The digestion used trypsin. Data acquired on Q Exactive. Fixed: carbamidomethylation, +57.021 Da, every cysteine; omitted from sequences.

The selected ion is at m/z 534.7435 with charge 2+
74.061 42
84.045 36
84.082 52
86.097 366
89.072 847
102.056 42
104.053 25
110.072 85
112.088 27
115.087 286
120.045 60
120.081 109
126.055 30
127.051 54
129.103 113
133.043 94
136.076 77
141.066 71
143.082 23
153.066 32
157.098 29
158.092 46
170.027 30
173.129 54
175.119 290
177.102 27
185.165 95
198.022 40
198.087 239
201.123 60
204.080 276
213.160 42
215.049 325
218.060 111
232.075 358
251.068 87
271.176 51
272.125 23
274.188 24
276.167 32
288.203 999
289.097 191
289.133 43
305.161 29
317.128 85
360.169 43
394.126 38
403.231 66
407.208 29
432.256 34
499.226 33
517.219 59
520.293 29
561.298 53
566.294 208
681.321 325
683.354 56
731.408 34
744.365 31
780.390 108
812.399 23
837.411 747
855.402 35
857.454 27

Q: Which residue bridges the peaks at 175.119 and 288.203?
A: Peak-to-peak difference 113.084; matches leucine or isoleucine (L/I), residue mass 113.084.

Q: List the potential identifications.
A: ACGVDYDIR, secure

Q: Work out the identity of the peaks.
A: 288.20 is y(2)+, 837.41 is y(7)+, 86.10 is immonium L/I, 232.08 is b(2)+, 681.32 is y(5)+, 175.12 is y(1)+, 204.08 is a(2)+, 566.29 is y(4)+, 289.10 is b(3)+, 129.10 is internal GV-CO, 218.06 is internal CG, 780.39 is y(6)+, 133.04 is immonium C(cam), 317.13 is internal CGV, 136.08 is immonium Y, 403.23 is y(3)+, 271.18 is y(2)-NH3+, 158.09 is y(1)-NH3+, 394.13 is internal DYD, 499.23 is y(8)++, 157.10 is internal GV, 112.09 is immonium R-NH3, 272.13 is internal GVD